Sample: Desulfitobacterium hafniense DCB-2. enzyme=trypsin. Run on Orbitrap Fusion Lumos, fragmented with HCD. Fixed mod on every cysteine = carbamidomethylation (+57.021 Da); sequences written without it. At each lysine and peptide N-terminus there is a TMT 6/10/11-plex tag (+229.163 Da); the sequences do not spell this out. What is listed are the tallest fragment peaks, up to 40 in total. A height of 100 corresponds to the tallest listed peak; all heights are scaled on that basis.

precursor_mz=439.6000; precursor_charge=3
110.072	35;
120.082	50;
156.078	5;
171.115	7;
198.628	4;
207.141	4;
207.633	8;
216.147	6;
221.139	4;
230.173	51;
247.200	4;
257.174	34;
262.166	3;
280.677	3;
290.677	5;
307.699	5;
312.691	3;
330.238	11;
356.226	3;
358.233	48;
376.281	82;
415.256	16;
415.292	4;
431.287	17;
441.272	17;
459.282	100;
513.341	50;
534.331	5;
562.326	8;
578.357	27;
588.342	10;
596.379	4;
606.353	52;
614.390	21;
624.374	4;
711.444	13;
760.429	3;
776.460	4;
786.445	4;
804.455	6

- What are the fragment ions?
  110.072 (immonium H) | 120.082 (immonium F) | 230.173 (cleaved tag) | 257.174 (y2^2+) | 307.699 (y3^2+) | 330.238 (a1) | 356.226 (y4^2+) | 358.233 (b1) | 376.281 (y1) | 431.287 (a2) | 441.272 (b2-H2O) | 459.282 (b2) | 513.341 (y2) | 578.357 (a3) | 588.342 (b3-H2O) | 596.379 (y3-H2O) | 606.353 (b3) | 614.390 (y3) | 711.444 (y4) | 776.460 (a5) | 786.445 (b5-H2O) | 804.455 (b5)

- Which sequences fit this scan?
  QTFPTHK, very strong

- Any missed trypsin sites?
  Missed cleavages: none.

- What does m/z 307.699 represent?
  m/z 307.699 is due to y3^2+, that is, the last 3 residues (THK), charge 2+.

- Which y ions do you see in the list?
  y1, y2, y3 and y4.

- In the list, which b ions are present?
  b1, b2, b3 and b5.